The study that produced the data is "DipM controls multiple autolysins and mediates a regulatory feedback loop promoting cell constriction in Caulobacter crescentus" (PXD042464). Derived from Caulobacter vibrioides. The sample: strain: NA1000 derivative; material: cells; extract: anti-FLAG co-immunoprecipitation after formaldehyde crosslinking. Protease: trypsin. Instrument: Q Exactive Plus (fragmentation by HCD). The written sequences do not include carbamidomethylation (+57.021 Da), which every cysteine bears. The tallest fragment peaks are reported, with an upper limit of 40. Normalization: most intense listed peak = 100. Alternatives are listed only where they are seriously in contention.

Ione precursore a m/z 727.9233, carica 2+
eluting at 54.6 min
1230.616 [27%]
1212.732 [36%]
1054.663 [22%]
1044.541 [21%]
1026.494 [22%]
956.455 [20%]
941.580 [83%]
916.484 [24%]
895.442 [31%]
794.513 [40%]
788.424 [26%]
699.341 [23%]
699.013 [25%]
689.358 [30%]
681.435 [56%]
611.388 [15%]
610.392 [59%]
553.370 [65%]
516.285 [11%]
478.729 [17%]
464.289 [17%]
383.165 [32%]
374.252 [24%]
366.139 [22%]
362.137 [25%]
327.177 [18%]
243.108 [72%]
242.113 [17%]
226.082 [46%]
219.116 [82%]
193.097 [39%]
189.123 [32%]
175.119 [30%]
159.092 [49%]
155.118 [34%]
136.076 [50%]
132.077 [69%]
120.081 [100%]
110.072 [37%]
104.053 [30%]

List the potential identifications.
- NQGTIFLAGPPLVK | 99%

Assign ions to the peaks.
ion	m/z
imm(F)	120.081
b2-NH3	226.082
b2	243.108
b4-H2O	383.165
y5	553.370
y6	610.392
y7	681.435
y8	794.513
y9	941.580
y10	1054.663
y12	1212.732

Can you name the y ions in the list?
y5, y6, y7, y8, y9, y10 and y12.

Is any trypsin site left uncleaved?
Count: 0.

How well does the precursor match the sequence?
A theoretical m/z of 727.9219 puts the error at +1.9 ppm.

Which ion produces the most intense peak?
Peak m/z 120.081 -> imm(F): the immonium ion of phenylalanine.